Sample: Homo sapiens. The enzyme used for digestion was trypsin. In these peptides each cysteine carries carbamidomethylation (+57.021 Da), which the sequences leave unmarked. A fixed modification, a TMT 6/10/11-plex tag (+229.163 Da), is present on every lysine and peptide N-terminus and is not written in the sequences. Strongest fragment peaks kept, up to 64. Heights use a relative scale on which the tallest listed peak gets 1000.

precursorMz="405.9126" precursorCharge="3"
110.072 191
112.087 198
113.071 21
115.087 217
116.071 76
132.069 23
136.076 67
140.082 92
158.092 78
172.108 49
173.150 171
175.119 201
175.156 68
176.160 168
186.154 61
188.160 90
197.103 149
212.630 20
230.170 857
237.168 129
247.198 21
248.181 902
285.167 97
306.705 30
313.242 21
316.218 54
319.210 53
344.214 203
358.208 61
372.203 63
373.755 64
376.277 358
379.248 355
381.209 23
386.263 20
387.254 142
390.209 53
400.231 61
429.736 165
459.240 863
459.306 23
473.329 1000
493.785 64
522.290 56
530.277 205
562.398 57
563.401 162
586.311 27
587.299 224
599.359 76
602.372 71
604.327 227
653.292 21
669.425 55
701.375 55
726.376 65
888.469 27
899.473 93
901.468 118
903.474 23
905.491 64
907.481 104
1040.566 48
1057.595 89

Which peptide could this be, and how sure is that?
NDAGRPK
Est. probability: 0.99
Not ruled out: none

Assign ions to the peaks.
{"376.277": "y1", "473.329": "y2", "237.168": "y2^2", "379.248": "y5^2", "344.214": "b1", "459.240": "b2", "530.277": "b3", "587.299": "b4", "372.203": "b5^2", "306.705": "y3-NH3^2", "669.425": "y4-NH3", "726.376": "b5-NH3", "316.218": "a1", "285.167": "internal AGR", "112.087": "immonium R-NH3", "230.170": "intact tag"}

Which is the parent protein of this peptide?
Heat shock cognate 71 kDa protein (HSPA8, P11142), residues 96 to 102.